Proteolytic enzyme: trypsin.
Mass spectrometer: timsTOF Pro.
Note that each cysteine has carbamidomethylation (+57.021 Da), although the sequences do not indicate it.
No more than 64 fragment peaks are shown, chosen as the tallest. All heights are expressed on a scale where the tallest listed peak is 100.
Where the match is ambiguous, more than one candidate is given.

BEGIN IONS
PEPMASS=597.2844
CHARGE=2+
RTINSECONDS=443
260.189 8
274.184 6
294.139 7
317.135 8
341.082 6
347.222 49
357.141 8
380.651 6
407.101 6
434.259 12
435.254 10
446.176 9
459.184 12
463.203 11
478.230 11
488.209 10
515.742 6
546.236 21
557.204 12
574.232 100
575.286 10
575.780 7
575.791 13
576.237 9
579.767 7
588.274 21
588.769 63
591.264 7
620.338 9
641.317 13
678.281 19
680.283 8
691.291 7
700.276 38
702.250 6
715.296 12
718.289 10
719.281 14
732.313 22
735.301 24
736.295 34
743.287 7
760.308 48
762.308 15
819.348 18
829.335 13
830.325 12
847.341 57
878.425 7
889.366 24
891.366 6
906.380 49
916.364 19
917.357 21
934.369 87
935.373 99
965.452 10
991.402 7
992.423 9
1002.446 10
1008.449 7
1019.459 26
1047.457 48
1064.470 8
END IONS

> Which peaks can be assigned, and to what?
260.189 y2
317.135 b2
347.222 y3
380.651 b5(2+)
434.259 y4
446.176 b3
459.184 b7-NH3(2+)
546.236 a4
557.204 b4-NH3
574.232 b4
588.274 prec-H2O(2+)
588.769 prec-NH3(2+)
620.338 y5
732.313 a5
743.287 b5-NH3
760.308 b5
819.348 a6
829.335 b6-H2O
830.325 b6-NH3
847.341 b6
906.380 a7
916.364 b7-H2O
917.357 b7-NH3
934.369 b7
935.373 b7 iso1
1019.459 y8-H2O
1047.457 b8

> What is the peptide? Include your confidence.
1. RCEQWSSLK (confidence 0.99)

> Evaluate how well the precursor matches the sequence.
Calculated m/z 597.2902 implies an error of -9.7 ppm.

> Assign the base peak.
m/z 574.232 is due to b4, that is, the first 4 residues (RCEQ), charge 1+.

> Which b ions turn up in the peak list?
b2, b3, b4, b5, b6, b7 and b8.